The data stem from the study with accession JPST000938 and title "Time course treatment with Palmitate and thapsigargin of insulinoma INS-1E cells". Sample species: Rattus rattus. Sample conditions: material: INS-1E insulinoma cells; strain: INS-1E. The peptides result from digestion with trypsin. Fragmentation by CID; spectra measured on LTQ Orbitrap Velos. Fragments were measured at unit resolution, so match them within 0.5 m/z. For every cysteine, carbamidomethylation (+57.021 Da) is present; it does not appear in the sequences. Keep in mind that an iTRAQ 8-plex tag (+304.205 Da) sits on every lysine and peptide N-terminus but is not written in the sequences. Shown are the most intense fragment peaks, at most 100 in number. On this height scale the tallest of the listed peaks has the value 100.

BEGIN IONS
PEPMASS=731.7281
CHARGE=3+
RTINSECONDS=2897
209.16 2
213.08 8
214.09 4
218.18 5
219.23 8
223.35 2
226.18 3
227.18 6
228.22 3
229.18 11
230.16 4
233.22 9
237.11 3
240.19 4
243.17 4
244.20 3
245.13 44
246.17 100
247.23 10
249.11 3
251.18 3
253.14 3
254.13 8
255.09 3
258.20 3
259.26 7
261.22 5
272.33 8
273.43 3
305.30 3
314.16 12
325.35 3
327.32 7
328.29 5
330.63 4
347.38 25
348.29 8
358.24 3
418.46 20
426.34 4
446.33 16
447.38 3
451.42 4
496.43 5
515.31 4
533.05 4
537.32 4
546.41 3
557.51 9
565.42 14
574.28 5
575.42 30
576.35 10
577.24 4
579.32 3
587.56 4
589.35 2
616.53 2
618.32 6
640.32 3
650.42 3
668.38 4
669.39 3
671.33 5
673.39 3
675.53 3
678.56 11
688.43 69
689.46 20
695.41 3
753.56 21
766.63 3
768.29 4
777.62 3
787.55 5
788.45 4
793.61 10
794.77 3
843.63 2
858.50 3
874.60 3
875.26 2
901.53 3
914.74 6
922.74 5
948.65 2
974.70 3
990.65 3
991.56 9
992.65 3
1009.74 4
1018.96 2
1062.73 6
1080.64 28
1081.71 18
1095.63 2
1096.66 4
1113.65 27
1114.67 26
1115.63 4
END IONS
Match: IFLDESAPDNVLEVTAR (very strong)
Molecular formula: C90[13C]7H157N24[15N]O32
Theoretical neutral mass: 2192.1632 Da
Share of listed intensity explained: 55%
Cleavages seen: 12 of 16
Protein match: E3 ubiquitin-protein ligase (Hectd1, D3ZLS5)
Location: 60-76
Order not fixed by the main ion series: E5-A7, P8-D9, A16-R17
What each peak is: 246.17 y2 | 347.38 y3 | 446.33 y4 | 575.42 y5 | 688.43 y6 | 787.55 y7 | 901.53 y8 | 1113.65 y10 | 557.51 y10++ | 418.46 b1 | 565.42 b2 | 678.56 b3 | 793.61 b4 | 1080.64 b7 | 753.56 b11++ | 229.18 y2-NH3 | 991.56 b6-H2O | 447.38 y4 M+1 | 576.35 y5 M+1 | 689.46 y6 M+1 | 794.77 b4 M+1 | 992.65 b6-H2O M+1 | 1081.71 b7 M+1